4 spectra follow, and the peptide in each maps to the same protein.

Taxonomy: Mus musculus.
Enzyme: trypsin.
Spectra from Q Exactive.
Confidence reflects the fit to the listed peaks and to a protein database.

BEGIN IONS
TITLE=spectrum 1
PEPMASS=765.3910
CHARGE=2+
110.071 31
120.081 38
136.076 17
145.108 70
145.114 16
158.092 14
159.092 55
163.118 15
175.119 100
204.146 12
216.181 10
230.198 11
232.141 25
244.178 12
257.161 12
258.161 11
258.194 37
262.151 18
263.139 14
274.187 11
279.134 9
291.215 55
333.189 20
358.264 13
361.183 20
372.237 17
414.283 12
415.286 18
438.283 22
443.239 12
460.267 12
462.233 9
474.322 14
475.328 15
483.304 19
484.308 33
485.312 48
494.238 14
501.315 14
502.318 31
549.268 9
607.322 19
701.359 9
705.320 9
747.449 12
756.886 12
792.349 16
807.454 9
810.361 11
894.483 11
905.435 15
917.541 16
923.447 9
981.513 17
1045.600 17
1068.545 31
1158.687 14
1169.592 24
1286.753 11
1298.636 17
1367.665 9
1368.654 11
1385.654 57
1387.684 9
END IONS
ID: (+144.10)-SETSSSSLFWVR, firm, 99%
Annotation: 120.081 [imm. F], 145.108 [intact tag], 158.092 [y1-NH3], 159.092 [imm. W], 175.119 [y1], 204.146 [a1], 232.141 [b1], 257.161 [y2-NH3], 274.187 [y2], 333.189 [a2], 361.183 [b2], 443.239 [y3-NH3], 460.267 [y3], 462.233 [b3], 549.268 [b4], 705.320 [b6-H2O], 792.349 [b7-H2O], 807.454 [y6], 810.361 [b7], 894.483 [y7], 905.435 [b8-H2O], 923.447 [b8], 981.513 [y8], 1068.545 [y9], 1169.592 [y10], 1298.636 [y11]

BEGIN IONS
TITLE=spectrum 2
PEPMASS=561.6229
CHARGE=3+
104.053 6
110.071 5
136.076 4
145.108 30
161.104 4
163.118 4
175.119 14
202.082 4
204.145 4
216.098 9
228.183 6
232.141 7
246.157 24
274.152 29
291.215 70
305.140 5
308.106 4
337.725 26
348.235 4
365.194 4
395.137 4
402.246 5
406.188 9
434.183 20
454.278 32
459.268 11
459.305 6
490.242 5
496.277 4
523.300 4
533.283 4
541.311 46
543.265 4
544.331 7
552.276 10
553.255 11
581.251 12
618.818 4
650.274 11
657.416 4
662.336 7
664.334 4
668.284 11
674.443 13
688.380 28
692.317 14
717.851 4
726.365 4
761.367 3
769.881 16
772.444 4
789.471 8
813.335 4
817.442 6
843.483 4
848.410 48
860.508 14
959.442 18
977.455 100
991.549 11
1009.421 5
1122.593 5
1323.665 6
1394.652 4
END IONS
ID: (+144.10)-SQSNMMADINRK(+144.10), firm, 99%
Annotation: 104.053 [imm. M], 145.108 [intact tag], 204.145 [a1], 232.141 [b1], 291.215 [y1], 337.725 [y4^2], 496.277 [y7^2], 543.265 [b4-H2O], 544.331 [y3-NH3], 618.818 [y9^2], 657.416 [y4-NH3], 662.336 [y10^2], 674.443 [y4], 692.317 [b5], 717.851 [y11-NH3^2], 726.365 [y11^2], 772.444 [y5-NH3], 789.471 [y5], 843.483 [y6-NH3], 860.508 [y6], 991.549 [y7], 1009.421 [b8], 1122.593 [y8], 1323.665 [y10]

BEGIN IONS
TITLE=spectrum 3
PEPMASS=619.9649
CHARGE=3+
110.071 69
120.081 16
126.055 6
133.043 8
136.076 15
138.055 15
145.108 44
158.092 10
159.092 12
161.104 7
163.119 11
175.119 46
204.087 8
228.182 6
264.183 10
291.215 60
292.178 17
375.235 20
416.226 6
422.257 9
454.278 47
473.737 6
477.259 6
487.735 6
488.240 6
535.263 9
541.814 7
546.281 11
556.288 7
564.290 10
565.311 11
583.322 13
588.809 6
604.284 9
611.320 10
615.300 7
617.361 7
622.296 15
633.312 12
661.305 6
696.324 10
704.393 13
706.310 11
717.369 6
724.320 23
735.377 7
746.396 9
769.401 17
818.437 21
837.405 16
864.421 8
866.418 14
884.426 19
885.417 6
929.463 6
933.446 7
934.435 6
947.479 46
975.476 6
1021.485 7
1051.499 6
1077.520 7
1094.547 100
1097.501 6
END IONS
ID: (+144.10)-FQGSC(+57.02)LHS(+27.99)WEYK(+144.10), good, 90%
Annotation: 110.071 [imm. H], 120.081 [imm. F], 133.043 [imm. C(cam)], 136.076 [imm. Y], 145.108 [intact tag], 159.092 [imm. W], 264.183 [a1], 291.215 [y1], 292.178 [b1], 454.278 [y2], 477.259 [b3], 487.735 [b7^2], 488.240 [b7^2+i], 546.281 [b4-H2O], 564.290 [b4], 565.311 [y3-H2O], 583.322 [y3], 696.324 [a5], 706.310 [b5-H2O], 724.320 [b5], 769.401 [y4], 837.405 [b6], 866.418 [y5-H2O], 884.426 [y5], 1021.485 [y6]

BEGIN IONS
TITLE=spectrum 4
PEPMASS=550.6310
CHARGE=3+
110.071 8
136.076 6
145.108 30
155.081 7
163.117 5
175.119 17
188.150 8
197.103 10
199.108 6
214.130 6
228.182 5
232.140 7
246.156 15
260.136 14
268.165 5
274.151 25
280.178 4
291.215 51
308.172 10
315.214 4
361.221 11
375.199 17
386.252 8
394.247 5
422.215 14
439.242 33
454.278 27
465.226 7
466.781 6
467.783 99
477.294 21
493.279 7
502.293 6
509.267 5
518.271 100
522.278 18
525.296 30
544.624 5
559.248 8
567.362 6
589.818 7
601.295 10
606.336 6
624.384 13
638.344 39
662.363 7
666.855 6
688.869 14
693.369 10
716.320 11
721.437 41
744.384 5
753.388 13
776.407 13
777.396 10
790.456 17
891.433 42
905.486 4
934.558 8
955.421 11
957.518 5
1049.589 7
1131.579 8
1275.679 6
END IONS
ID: (+144.10)-ETPEN(+0.98)GRPGIYK(+144.10), firm, 99%
Annotation: 136.076 [imm. Y], 145.108 [intact tag], 155.081 [int(PG)], 199.108 [int(TP)], 214.130 [int(GR)], 246.156 [a1], 268.165 [int(PGI)], 274.151 [b1], 291.215 [y1], 361.221 [y5^2], 375.199 [b2], 454.278 [y2], 465.226 [b7^2], 467.783 [y7^2], 525.296 [y8^2], 544.624 [precursor-H2O^3], 567.362 [y3], 589.818 [y9^2], 601.295 [b4], 624.384 [y4], 638.344 [y10^2], 688.869 [y11^2], 716.320 [b5], 721.437 [y5], 934.558 [y7], 1049.589 [y8], 1275.679 [y10]

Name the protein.
Flavin-containing monooxygenase (Gm4846, B2RWH8).

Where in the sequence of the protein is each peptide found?
ETPENGRPGIYK (46-57), FQGSCLHSWEYK (167-178), SQSNMMADINRK (400-411), SETSSSSLFWVR (506-517).

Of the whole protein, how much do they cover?
Covered residues: 48/538 (9%).